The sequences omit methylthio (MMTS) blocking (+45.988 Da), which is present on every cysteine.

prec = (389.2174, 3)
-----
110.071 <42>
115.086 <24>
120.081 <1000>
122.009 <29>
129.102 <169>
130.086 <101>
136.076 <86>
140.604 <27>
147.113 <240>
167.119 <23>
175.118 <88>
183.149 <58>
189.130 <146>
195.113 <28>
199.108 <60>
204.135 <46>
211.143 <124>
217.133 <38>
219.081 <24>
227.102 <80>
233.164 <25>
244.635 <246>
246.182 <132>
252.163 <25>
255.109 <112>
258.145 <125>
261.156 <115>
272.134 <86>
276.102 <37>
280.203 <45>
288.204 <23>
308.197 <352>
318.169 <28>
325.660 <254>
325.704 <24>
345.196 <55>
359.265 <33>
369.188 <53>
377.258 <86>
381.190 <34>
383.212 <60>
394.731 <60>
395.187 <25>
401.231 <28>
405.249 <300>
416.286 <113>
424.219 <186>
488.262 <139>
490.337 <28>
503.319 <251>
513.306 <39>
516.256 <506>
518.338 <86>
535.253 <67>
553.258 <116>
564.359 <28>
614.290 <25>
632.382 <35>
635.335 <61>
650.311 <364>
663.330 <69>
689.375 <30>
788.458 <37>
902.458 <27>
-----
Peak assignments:
mz,ion
120.081,imm F
129.102,y1-H2O
130.086,y1-NH3
147.113,y1
246.182,y2
252.163,y5^2+
255.109,b2-NH3
258.145,int SGL
272.134,b2
359.265,y3
369.188,b3
383.212,p-H2O^3+
395.187,b7-H2O^2+
401.231,int RPF
416.286,y4
488.262,a4
503.319,y5
516.256,b4
632.382,y6-H2O
635.335,a5
663.330,b5
902.458,b8-H2O
Candidates, best first:
1. DRPFFSGLVK	firm
Mods: none
Chemical formula: C55H84N14O14
Monoisotopic mass: 1164.6291 Da
Bonds covered: 8 of 9
Source protein: Nucleoside diphosphate kinase A (Nme1, Q05982)
Position in protein: 57-66
Order not shown by the fragments: D1-R2

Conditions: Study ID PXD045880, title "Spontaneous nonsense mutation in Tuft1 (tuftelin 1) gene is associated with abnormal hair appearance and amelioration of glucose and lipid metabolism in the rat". Source species: Rattus norvegicus. Experimental condition: strain: BXH6 recombinant inbred; material: liver; genotype: Tuft1 nonsense mutant. Digestion enzyme: trypsin. Instrument: Orbitrap Exploris 480, HCD.